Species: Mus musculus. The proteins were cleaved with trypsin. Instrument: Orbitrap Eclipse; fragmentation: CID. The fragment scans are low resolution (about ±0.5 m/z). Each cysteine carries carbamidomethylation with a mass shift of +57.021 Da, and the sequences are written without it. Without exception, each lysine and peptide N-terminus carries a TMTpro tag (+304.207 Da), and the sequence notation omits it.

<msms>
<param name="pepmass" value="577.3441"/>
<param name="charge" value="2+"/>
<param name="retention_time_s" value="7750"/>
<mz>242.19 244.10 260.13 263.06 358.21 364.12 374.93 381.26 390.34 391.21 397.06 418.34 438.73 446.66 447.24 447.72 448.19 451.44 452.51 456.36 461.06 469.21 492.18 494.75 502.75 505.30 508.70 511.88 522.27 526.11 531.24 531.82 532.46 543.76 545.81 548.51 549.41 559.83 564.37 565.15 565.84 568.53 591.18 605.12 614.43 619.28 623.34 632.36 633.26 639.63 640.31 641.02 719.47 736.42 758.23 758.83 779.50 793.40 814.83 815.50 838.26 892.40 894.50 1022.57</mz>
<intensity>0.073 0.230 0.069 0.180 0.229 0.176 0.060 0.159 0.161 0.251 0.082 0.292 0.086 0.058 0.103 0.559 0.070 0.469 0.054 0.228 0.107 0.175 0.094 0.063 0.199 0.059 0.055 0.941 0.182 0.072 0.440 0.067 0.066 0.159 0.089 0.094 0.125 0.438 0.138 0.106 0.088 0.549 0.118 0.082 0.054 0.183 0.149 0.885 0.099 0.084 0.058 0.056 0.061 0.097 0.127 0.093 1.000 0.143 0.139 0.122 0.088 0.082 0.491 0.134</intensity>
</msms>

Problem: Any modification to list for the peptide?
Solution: Modifications to report: none.

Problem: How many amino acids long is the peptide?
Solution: 7 residues.

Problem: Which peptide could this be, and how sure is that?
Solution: ILTFDQL (confident, 99%)

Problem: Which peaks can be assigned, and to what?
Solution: 260.13 is y(2); 522.27 is y(4); 623.34 is y(5); 736.42 is y(6); 418.34 is b(1); 531.24 is b(2); 632.36 is b(3); 779.50 is b(4); 894.50 is b(5); 1022.57 is b(6); 242.19 is y(2)-H2O; 358.21 is y(3)-NH3; 505.30 is y(4)-NH3; 719.47 is y(6)-NH3; 614.43 is b(3)-H2O; 390.34 is a(1); 568.53 is precursor-H2O++; 633.26 is b(3) M+1